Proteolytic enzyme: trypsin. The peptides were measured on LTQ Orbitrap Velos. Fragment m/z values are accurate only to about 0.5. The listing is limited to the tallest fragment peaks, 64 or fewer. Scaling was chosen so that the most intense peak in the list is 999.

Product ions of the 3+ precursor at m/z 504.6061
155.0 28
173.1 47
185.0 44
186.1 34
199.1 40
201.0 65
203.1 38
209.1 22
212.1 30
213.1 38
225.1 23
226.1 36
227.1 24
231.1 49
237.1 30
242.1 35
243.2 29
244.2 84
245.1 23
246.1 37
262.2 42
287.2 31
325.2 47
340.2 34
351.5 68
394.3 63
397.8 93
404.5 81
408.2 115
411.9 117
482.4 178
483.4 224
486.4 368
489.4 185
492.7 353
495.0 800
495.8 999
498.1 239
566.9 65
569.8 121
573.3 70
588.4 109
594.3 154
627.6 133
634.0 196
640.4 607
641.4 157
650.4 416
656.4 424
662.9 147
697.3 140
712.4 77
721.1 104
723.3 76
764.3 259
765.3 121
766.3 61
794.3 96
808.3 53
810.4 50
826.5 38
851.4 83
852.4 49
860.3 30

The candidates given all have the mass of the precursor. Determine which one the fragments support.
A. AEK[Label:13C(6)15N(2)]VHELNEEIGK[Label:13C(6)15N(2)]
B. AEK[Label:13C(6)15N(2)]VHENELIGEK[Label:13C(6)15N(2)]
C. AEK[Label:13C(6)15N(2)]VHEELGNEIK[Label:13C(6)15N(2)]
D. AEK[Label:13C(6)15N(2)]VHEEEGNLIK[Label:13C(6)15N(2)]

Result: A, AEK[Label:13C(6)15N(2)]VHELNEEIGK[Label:13C(6)15N(2)]. Ion matches (b and y): 15 for A, 11 for B, 10 for C and 10 for D.

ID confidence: 99%
Assigned peaks: [(155.0, "y1"), (212.1, "y2"), (325.2, "y3"), (697.3, "y6"), (810.4, "y7"), (588.4, "y10(2+)"), (656.4, "y11(2+)"), (721.1, "y12(2+)"), (201.0, "b2"), (573.3, "b5"), (594.3, "b10(2+)"), (173.1, "a2"), (408.2, "b7(2+) or a4")]